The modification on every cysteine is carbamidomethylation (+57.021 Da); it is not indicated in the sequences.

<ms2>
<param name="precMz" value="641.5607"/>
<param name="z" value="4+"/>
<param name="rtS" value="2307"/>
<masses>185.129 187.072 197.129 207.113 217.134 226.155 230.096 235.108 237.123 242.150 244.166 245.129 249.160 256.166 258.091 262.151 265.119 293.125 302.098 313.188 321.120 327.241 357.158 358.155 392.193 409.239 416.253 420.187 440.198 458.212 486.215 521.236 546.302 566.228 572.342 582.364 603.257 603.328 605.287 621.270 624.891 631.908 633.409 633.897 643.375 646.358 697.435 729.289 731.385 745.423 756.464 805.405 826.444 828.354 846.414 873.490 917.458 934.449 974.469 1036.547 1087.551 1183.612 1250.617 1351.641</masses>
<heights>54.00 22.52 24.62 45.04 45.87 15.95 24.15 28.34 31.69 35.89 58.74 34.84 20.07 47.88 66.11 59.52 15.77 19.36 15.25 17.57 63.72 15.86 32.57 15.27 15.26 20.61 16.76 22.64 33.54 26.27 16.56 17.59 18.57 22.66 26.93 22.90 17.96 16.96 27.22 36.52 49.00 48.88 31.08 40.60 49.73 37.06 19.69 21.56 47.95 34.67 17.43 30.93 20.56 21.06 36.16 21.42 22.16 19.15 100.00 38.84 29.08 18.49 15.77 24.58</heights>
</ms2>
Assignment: IAAVAEDGEPCVTYIGADGAGHYVK [99%]
Molecular formula: C112H171N29O38S; Precursor mass error: +3.0 ppm; Intensity explained: 28%; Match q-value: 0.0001
Ion assignments: [(185.129, "b2+"), (242.150, "int(AAV)"), (256.166, "b3+"), (302.098, "int(EDG)"), (313.188, "int(AAVA)"), (357.158, "int(PCV)"), (409.239, "y3+"), (546.302, "y4+"), (603.328, "y5+"), (621.270, "int(PCVTY)"), (731.385, "y7+"), (846.414, "y8+"), (917.458, "y9+"), (974.469, "y10+"), (1087.551, "y11+"), (1250.617, "y12+")]

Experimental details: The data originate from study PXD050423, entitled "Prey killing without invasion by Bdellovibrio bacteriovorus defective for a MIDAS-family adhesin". Proteins were digested with trypsin. Acquired on Q Exactive with HCD.